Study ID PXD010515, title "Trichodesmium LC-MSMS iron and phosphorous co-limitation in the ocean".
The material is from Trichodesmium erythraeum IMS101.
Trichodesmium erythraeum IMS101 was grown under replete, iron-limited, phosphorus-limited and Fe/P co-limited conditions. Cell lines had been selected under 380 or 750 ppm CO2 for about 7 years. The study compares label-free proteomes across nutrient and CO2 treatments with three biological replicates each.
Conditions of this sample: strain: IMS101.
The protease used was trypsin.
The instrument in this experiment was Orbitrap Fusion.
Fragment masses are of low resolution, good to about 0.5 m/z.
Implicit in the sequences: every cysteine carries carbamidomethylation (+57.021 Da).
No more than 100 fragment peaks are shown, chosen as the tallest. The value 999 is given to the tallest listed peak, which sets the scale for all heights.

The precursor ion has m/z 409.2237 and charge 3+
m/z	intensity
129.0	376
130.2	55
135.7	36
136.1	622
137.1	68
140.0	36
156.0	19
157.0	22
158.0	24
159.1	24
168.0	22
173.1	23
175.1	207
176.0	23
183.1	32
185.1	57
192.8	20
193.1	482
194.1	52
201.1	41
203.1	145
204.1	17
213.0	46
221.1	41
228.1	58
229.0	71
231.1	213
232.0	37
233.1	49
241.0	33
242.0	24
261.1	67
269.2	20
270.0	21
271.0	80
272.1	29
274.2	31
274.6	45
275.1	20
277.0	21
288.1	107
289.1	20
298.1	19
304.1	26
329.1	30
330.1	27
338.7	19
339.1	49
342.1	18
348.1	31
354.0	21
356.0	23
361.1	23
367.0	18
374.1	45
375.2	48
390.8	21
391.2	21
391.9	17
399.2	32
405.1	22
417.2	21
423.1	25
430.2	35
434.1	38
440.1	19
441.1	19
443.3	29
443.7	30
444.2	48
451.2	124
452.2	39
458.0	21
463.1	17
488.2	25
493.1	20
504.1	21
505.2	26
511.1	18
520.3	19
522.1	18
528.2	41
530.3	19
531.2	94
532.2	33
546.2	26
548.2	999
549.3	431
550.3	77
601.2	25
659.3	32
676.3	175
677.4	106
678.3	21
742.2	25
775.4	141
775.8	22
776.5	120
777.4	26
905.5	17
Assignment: GYTEVKPYLR (prob. 0.99)
Chemical formula: C57H88N14O16 | Bonds covered: 6 of 9 | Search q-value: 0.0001 | Neutral mass: 1224.649 Da
Marked peaks: {"y1": 175.1, "y2": 288.1, "y3": 451.2, "y4": 548.2, "y5": 676.3, "b2": 221.1, "y1-NH3": 158.0, "y4-NH3": 531.2, "b2-H2O": 203.1, "b3-H2O": 304.1, "a2": 193.1, "y6 or b7": 775.4, "imm. Y": 136.1, "y3 isotope": 452.2, "y4 isotope": 549.3}